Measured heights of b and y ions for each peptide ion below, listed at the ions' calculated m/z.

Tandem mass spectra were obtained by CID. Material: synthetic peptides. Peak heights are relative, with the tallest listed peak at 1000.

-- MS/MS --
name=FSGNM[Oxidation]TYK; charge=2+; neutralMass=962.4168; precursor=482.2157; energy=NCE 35
147.113 | 19 y1+; 235.108 | 240 b2+; 279.633 | 1 y4++; 292.129 | 7 b3+; 310.176 | 50 y2+
336.655 | 1 y5++; 365.165 | 26 y6++; 406.172 | 14 b4+; 408.681 | 62 y7++; 411.224 | 52 y3+
553.208 | 14 b5+; 558.259 | 37 y4+; 654.255 | 13 b6+; 672.302 | 64 y5+; 729.324 | 1000 y6+
816.356 | 371 y7+; 817.319 | 170 b7+

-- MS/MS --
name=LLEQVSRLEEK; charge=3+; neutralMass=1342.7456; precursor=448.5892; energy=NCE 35
147.113 | 5 y1+; 203.103 | 1 y3++; 227.175 | 335 b2+; 259.645 | 1 y4++; 276.155 | 76 y2+
337.695 | 22 y5++; 356.218 | 28 b3+; 381.211 | 48 y6++; 405.198 | 16 y3+; 413.743 | 37 b7++
430.745 | 76 y7++; 470.285 | 9 b8++; 484.277 | 8 b4+; 494.775 | 147 y8++; 518.282 | 23 y4+
534.806 | 73 b9++; 583.345 | 17 b5+; 599.327 | 17 b10++; 615.838 | 1000 y10++; 670.377 | 3 b6+
674.383 | 1 y5+; 761.415 | 3 y6+; 826.478 | 8 b7+; 860.484 | 5 y7+; 939.562 | 3 b8+
1068.605 | 1 b9+

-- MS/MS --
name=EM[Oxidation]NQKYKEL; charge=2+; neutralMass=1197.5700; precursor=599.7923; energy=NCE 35
261.145 | 75 y2+; 277.085 | 33 b2+; 324.145 | 1 b5++; 389.239 | 206 y3+; 391.128 | 26 b3+
461.753 | 71 y7++; 469.724 | 108 b7++; 519.187 | 43 b4+; 534.245 | 1000 b8++; 535.271 | 218 y8++
552.303 | 189 y4+; 647.282 | 27 b5+; 680.398 | 147 y5+; 808.456 | 31 y6+; 810.345 | 162 b6+
922.499 | 145 y7+; 938.440 | 327 b7+; 1067.483 | 8 b8+

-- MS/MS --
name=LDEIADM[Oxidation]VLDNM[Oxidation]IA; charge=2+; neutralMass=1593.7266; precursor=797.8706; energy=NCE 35
229.118 | 14 b2+; 350.174 | 64 y3+; 358.161 | 139 b3+; 464.217 | 102 y4+; 471.245 | 187 b4+
542.282 | 193 b5+; 579.244 | 486 y5+; 657.309 | 232 b6+; 692.328 | 640 y6+; 791.397 | 10 y7+
804.344 | 70 b7+; 903.413 | 783 b8+; 938.432 | 165 y8+; 1016.497 | 1000 b9+; 1053.459 | 398 y9+
1124.496 | 386 y10+; 1131.524 | 244 b10+; 1237.580 | 81 y11+; 1245.567 | 97 b11+; 1366.623 | 2 y12+
1392.602 | 336 b12+

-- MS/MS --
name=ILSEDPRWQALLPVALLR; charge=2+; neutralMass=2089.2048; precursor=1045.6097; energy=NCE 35
314.207 | 1 b3+; 401.287 | 1 y3+; 443.250 | 1 b4+; 472.324 | 1 y4+; 483.329 | 1 y9++
547.358 | 1 y10++; 558.277 | 1 b5+; 563.288 | 1 b9++; 571.393 | 1 y5+; 598.807 | 1 b10++
640.398 | 1 y11++; 655.330 | 2 b6+; 655.349 | 2 b11++; 668.445 | 16 y6+; 711.891 | 1 b12++
718.448 | 3 y12++; 766.975 | 1000 y13++; 781.529 | 7 y7+; 809.951 | 1 b14++; 811.431 | 3 b7+
824.488 | 3 y14++; 845.470 | 1 b15++; 894.614 | 8 y8+; 902.012 | 2 b16++; 932.526 | 4 y16++
958.554 | 1 b17++; 965.651 | 12 y9+; 989.068 | 2 y17++; 997.510 | 3 b8+; 1093.709 | 9 y10+
1125.569 | 2 b9+; 1196.606 | 2 b10+; 1279.788 | 23 y11+; 1309.690 | 3 b11+; 1422.774 | 9 b12+
1435.890 | 1 y12+; 1519.827 | 1 b13+; 1532.942 | 1 y13+; 1618.895 | 2 b14+; 1647.969 | 1 y14+
1689.932 | 1 b15+; 1803.016 | 1 b16+; 1864.044 | 1 y16+; 1916.100 | 4 b17+

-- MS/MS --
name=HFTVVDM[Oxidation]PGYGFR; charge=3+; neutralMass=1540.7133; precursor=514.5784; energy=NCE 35
161.597 | 1 y2++; 175.119 | 11 y1+; 190.108 | 1 y3++; 193.595 | 1 b3++; 243.129 | 2 b4++
271.640 | 8 y4++; 285.135 | 19 b2+; 292.663 | 13 b5++; 300.150 | 1 y5++; 322.187 | 23 y2+
348.677 | 3 y6++; 379.209 | 356 y3+; 386.182 | 10 b3+; 472.221 | 23 b8++; 479.708 | 79 y8++
485.251 | 209 b4+; 500.731 | 211 b9++; 542.272 | 188 y4+; 578.776 | 4 y10++; 582.263 | 159 b10++
584.319 | 289 b5+; 599.294 | 130 y5+; 610.774 | 13 b11++; 629.300 | 10 y11++; 684.308 | 24 b12++
696.346 | 1000 y6+; 699.346 | 260 b6+; 702.834 | 7 y12++; 843.382 | 12 y7+; 846.381 | 366 b7+
943.434 | 1 b8+; 958.409 | 11 y8+; 1000.456 | 38 b9+; 1057.477 | 1 y9+; 1156.546 | 1 y10+
1220.541 | 1 b11+

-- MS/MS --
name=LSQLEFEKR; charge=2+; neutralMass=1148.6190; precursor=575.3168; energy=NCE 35
175.119 | 96 y1+; 201.123 | 30 b2+; 290.166 | 7 y4++; 303.214 | 602 y2+; 329.182 | 123 b3+
411.229 | 37 y6++; 432.257 | 117 y3+; 442.266 | 87 b4+; 475.259 | 289 y7++; 488.261 | 3 b8++
518.775 | 1000 y8++; 579.325 | 100 y4+; 708.367 | 690 y5+; 718.377 | 42 b6+; 821.452 | 604 y6+
847.420 | 172 b7+; 949.510 | 163 y7+; 975.515 | 29 b8+; 1036.542 | 36 y8+

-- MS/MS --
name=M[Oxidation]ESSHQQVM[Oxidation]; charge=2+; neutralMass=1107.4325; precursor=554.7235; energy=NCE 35
166.053 | 402 y1+; 265.122 | 159 y2+; 277.085 | 176 b2+; 358.637 | 24 b6++; 364.117 | 39 b3+
373.169 | 161 y6++; 393.180 | 469 y3+; 422.666 | 109 b7++; 451.149 | 226 b4+; 472.201 | 759 b8++
481.206 | 283 y8++; 521.239 | 1000 y4+; 588.208 | 142 b5+; 658.298 | 60 y5+; 716.267 | 564 b6+
745.330 | 41 y6+; 832.362 | 37 y7+; 844.325 | 39 b7+; 943.394 | 825 b8+; 961.404 | 20 y8+

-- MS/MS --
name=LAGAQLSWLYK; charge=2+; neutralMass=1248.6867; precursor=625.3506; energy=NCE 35
185.128 | 76 b2+; 242.150 | 118 b3+; 310.176 | 238 y2+; 313.187 | 148 b4+; 405.231 | 3 y6++
423.260 | 210 y3+; 441.246 | 181 b5+; 469.261 | 1 y7++; 504.779 | 22 y8++; 554.330 | 255 b6+
609.340 | 311 y4+; 641.362 | 67 b7+; 696.372 | 874 y5+; 809.456 | 817 y6+; 827.441 | 92 b8+
937.514 | 703 y7+; 940.525 | 158 b9+; 1008.551 | 105 y8+; 1065.573 | 1000 y9+; 1103.588 | 146 b10+
1136.610 | 107 y10+

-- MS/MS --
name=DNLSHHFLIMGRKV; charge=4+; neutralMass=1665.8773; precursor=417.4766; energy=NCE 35
118.086 | 5 y1+; 153.773 | 2 y4+++; 197.453 | 8 y5+++; 230.077 | 176 b2+; 230.156 | 176 y4++
235.148 | 5 y6+++; 235.442 | 5 b6+++; 246.181 | 5 y2+; 284.130 | 5 b5++; 284.465 | 5 b7+++
295.676 | 47 y5++; 321.865 | 46 y8+++; 322.159 | 46 b8+++; 343.161 | 41 b3+; 352.218 | 85 y6++
359.854 | 612 b9+++; 367.551 | 210 y9+++; 403.534 | 65 b10+++; 413.238 | 1 y10+++; 426.193 | 22 b7++
430.193 | 33 b4+; 442.248 | 1000 y11+++; 459.304 | 75 y4+; 482.294 | 158 y8++; 482.735 | 158 b8++
517.957 | 331 y13+++; 539.277 | 57 b9++; 550.823 | 141 y9++; 567.252 | 21 b5+; 590.344 | 132 y5+
619.353 | 60 y10++; 633.308 | 3 b11++; 662.869 | 17 y11++; 703.428 | 56 y6+; 704.311 | 29 b6+
711.359 | 3 b12++; 816.512 | 5 y7+; 851.379 | 1 b7+; 963.581 | 2 y8+; 964.464 | 2 b8+

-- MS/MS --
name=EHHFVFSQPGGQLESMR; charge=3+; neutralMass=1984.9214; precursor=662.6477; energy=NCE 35
197.099 | 1 y3++; 267.109 | 10 b2+; 276.122 | 1 b4++; 306.159 | 7 y2+; 318.163 | 4 y5++
325.656 | 8 b5++; 382.192 | 2 y6++; 393.191 | 47 y3+; 399.190 | 21 b6++; 404.168 | 4 b3+
410.703 | 25 y7++; 439.213 | 4 y8++; 487.740 | 1000 y9++; 506.735 | 485 b8++; 522.234 | 77 y4+
551.769 | 34 y10++; 555.262 | 34 b9++; 583.773 | 54 b10++; 595.285 | 45 y11++; 612.283 | 38 b11++
635.318 | 90 y5+; 668.819 | 13 y12++; 676.313 | 47 b12++; 718.354 | 15 y13++; 732.855 | 76 b13++
763.377 | 36 y6+; 791.888 | 56 y14++; 797.373 | 116 b6+; 797.376 | 116 b14++; 820.398 | 61 y7+
840.892 | 13 b15++; 860.417 | 28 y15++; 877.420 | 61 y8+; 884.405 | 20 b7+; 906.412 | 9 b16++
974.472 | 573 y9+; 1012.464 | 225 b8+; 1102.531 | 5 y10+; 1109.516 | 1 b9+; 1166.538 | 3 b10+
1189.563 | 4 y11+; 1223.559 | 4 b11+; 1336.631 | 1 y12+

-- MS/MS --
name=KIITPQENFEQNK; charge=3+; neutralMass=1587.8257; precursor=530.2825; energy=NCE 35
195.111 | 1 y3++; 242.186 | 18 b2+; 259.632 | 16 y4++; 261.156 | 58 y2+; 277.189 | 15 b5++
333.166 | 69 y5++; 341.218 | 181 b6++; 355.270 | 448 b3+; 389.214 | 123 y3+; 390.188 | 135 y6++
405.740 | 162 b7++; 454.709 | 158 y7++; 456.318 | 520 b4+; 462.761 | 212 b8++; 518.257 | 1000 y4+
518.738 | 1000 y8++; 536.295 | 22 b9++; 553.371 | 28 b5+; 567.265 | 459 y9++; 600.817 | 184 b10++
617.789 | 379 y10++; 665.325 | 381 y5+; 674.331 | 60 y11++; 681.429 | 154 b6+; 721.867 | 187 b12++
730.873 | 41 y12++; 779.368 | 179 y6+; 810.472 | 59 b7+; 908.411 | 117 y7+; 924.515 | 36 b8+
1036.469 | 1 y8+; 1071.583 | 3 b9+; 1200.626 | 2 b10+; 1234.570 | 1 y10+

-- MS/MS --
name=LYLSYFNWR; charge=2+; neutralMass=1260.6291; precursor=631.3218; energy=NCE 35
277.155 | 501 b2+; 361.198 | 94 y2+; 390.239 | 168 b3+; 393.190 | 12 y5++; 436.706 | 2 y6++
475.241 | 163 y3+; 477.271 | 106 b4+; 493.248 | 204 y7++; 574.780 | 53 y8++; 622.310 | 839 y4+
640.334 | 42 b5+; 785.373 | 380 y5+; 787.403 | 53 b6+; 872.405 | 897 y6+; 901.445 | 33 b7+
985.489 | 1000 y7+; 1087.525 | 21 b8+; 1148.552 | 26 y8+

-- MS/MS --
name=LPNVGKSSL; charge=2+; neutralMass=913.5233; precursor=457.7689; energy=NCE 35
132.102 | 2 y1+; 211.144 | 48 b2+; 219.134 | 11 y2+; 246.145 | 1 y5++; 295.679 | 1 y6++
305.190 | 1 b6++; 306.166 | 11 y3+; 325.187 | 25 b3+; 348.706 | 3 b7++; 352.701 | 24 y7++
392.222 | 36 b8++; 401.227 | 1000 y8++; 424.255 | 82 b4+; 434.261 | 23 y4+; 481.277 | 6 b5+
491.282 | 267 y5+; 590.351 | 70 y6+; 609.372 | 23 b6+; 696.404 | 10 b7+; 704.394 | 191 y7+
783.436 | 18 b8+; 801.446 | 61 y8+